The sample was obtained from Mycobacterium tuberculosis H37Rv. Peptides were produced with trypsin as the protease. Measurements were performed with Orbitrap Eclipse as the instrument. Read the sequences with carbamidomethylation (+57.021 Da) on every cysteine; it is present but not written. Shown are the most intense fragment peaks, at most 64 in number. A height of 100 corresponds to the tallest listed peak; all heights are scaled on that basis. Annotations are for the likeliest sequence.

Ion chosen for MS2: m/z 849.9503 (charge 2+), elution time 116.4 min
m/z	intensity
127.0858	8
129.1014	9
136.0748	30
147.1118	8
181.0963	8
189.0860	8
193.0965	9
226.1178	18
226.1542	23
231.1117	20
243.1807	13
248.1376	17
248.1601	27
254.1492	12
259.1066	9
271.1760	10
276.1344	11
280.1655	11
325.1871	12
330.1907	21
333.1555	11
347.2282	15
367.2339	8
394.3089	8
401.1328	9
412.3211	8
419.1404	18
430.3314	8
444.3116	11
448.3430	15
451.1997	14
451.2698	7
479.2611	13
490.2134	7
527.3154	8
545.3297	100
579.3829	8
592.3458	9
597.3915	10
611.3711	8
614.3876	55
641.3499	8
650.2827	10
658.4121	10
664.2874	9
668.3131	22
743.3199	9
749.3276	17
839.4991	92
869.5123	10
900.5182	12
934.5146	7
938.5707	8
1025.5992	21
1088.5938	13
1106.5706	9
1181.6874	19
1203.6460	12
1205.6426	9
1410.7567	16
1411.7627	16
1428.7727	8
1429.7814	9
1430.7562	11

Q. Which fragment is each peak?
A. 129.1014 is y(1)-H2O, 147.1118 is y(1), 189.0860 is b(2), 226.1178 is internal PGA, 248.1601 is y(2), 254.1492 is internal VPG, 325.1871 is internal VPGA, 367.2339 is internal PGVL, 401.1328 is b(4)-H2O, 419.1404 is b(4), 479.2611 is internal PGAPGV, 614.3876 is y(6), 743.3199 is b(8)-H2O, 839.4991 is y(9), 938.5707 is y(10), 1025.5992 is y(11), 1181.6874 is y(13)

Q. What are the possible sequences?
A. STDDVGVSVPGAPGVLTK, probability 98%
Probably mixed in: QFGYGNVM(+15.99)QIPTVTK/2 at m/z 849.93, with 276.1344 is b(2), 333.1555 is b(3), 347.2282 is y(3), 545.3297 is y(5), 658.4121 is y(6), 1203.6460 is y(11)